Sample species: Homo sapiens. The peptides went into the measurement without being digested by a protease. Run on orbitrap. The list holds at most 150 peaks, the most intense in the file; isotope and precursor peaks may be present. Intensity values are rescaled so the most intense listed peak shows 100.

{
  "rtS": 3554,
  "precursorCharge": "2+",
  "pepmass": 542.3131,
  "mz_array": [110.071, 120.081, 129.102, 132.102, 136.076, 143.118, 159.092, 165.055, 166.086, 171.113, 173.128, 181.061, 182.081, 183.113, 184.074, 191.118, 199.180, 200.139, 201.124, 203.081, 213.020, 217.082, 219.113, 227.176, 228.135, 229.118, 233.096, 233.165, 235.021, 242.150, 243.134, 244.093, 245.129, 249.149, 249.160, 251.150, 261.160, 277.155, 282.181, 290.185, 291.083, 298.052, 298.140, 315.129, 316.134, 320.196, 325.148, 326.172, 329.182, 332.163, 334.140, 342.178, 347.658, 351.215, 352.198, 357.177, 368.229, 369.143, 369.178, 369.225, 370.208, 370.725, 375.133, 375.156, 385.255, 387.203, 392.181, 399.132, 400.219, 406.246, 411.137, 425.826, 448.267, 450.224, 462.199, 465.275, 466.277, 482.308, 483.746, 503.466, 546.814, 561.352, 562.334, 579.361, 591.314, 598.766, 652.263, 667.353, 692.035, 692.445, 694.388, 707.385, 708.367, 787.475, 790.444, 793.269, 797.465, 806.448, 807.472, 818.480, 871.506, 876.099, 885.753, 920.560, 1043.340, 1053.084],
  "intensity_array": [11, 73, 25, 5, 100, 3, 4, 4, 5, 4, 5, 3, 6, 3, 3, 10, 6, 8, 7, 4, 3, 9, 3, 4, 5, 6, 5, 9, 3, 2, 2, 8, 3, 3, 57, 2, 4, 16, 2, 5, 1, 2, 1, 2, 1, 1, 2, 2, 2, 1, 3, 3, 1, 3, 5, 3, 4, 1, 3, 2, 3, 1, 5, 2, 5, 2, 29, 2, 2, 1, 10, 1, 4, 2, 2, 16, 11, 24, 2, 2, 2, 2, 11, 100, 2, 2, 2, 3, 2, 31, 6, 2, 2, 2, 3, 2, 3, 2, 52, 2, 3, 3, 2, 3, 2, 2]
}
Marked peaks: y(1) +L at 132.102 | y(3) +PR at 385.255 | y(4) +P at 482.308 | y(5) +P at 579.361 | y(5)++ at 290.185 | y(6) +L at 692.445 | y(7) +D at 807.472 | y(8) +I at 920.560 | b(2) +YI at 277.155 | b(3) +D at 392.181 | y(3)-NH3 at 368.229 | y(5)-NH3 at 562.334 | y(7)-NH3 at 790.444 | a(2) at 249.160 | int(ID-CO) at 201.124 | int(ID) at 229.118 | int(DLP) at 326.172 | int(PPR) at 351.215 | int(PPPR) at 448.267 | Y immonium at 136.076
Peptide: YIDLPPPRL - 99%
Elemental formula: C52H82N12O13 | Mass error: -0.7 ppm | Intensity explained: 54% | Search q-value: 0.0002 | Source protein: POZ-, AT hook-, and zinc finger-containing protein 1 (PATZ1, Q9HBE1) | Taxon: Homo sapiens | Observed mass: 1082.612 Da